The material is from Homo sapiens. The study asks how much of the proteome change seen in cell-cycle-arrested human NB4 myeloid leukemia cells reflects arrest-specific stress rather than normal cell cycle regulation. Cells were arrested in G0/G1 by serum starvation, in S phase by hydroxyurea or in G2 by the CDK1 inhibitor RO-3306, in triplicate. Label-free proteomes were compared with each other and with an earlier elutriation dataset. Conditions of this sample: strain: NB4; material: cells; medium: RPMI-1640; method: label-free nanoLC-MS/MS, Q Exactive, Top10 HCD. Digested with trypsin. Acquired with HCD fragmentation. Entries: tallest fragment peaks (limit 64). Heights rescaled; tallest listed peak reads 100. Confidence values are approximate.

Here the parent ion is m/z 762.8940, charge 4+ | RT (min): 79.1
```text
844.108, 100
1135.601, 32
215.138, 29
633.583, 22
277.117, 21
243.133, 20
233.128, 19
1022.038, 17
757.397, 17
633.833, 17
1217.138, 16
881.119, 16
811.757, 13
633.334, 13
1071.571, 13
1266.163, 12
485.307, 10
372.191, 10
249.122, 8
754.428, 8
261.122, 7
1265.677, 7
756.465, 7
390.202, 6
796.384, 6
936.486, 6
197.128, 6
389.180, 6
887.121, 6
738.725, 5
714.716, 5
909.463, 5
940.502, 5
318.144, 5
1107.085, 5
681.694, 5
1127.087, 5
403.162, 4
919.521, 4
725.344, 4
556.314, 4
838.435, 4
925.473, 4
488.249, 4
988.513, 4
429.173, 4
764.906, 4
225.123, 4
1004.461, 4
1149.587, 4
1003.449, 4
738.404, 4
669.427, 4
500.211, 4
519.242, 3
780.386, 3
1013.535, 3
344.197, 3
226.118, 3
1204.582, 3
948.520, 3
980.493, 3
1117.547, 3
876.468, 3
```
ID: ELFEPYGAVYQINVLRDRSQNPPQSK - 90%
Mods: none
Calculated monoisotopic mass: 3047.5465 Da
Share of listed intensity explained: 67%
Protein: CUGBP Elav-like family member 2 (CELF2, O95319)
Taxon: Homo sapiens
Measured neutral mass: 3047.547 Da
Stretches of unproven order: E1-L2, I12-N21, P22-K26
Fragment assignments: a2 (215.138), b2-H2O (225.123), internal PQ (226.118), internal PY-CO (233.128), b2 (243.133), internal FE-CO (249.122), internal PY (261.122), internal FE (277.117), internal PYG (318.144), y3-H2O (344.197), b3-H2O (372.191), internal PYGA (389.180), b3 (390.202), internal PYGAV (488.249), b4 (519.242), y5 (556.314), y17³⁺ (681.694), y18³⁺ (714.716), y19³⁺ (738.404), y20³⁺ (757.397), y7-H2O (780.386), y21³⁺ (811.757), y22³⁺ (844.108), y15²⁺ (876.468), y23³⁺ (887.121), y16²⁺ (940.502), y17-NH3²⁺ (1013.535), y17²⁺ (1022.038), y18²⁺ (1071.571), y19²⁺ (1107.085), b19-NH3²⁺ (1117.547), y20-NH3²⁺ (1127.087), y20²⁺ (1135.601), y21²⁺ (1217.138)